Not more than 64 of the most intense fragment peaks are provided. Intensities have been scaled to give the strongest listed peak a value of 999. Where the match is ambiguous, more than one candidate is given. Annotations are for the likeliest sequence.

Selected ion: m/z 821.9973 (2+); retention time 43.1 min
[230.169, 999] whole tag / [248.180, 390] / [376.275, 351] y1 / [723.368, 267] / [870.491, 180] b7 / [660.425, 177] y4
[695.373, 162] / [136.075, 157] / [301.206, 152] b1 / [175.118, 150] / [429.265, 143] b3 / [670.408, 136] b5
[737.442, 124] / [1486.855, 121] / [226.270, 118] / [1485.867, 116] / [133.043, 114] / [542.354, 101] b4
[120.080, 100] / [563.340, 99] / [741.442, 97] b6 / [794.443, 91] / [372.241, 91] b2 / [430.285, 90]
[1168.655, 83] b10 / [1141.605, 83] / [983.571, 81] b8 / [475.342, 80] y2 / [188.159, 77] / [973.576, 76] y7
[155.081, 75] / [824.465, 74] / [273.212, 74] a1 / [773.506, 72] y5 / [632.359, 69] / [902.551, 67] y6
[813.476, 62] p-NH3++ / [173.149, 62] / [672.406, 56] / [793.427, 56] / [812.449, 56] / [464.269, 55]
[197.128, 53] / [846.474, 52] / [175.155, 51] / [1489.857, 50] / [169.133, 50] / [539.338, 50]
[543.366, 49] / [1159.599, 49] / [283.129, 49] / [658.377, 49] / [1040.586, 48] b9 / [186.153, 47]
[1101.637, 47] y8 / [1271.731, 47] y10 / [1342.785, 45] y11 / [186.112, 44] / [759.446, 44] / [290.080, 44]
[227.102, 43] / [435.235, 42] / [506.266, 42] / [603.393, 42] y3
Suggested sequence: (+229.16)-AAGLQAEIGQVK(+229.16) - 0.99
PTMs: a TMT 6/10/11-plex tag on the N-terminus and a TMT 6/10/11-plex tag on K12 | Theoretical neutral mass: 1641.9820 Da | Error: -1.2 ppm | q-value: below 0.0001 | Source protein: ELKS/Rab6-interacting/CAST family member 1 (ERC1, Q8IUD2) | Organism: Homo sapiens | Observed mass: 1641.980 Da

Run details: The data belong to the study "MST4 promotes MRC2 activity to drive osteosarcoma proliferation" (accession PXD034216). The sample was prepared from Homo sapiens. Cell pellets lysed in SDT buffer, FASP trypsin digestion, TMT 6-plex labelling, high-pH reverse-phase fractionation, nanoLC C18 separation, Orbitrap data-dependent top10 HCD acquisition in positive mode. Sample conditions: strain: SaOS-2; material: osteosarcoma cells; tmt mix: MST4 overexpression and empty vector control, three replicates each. Peptides were generated by digestion with trypsin. Spectra were recorded on Orbitrap Fusion using HCD fragmentation.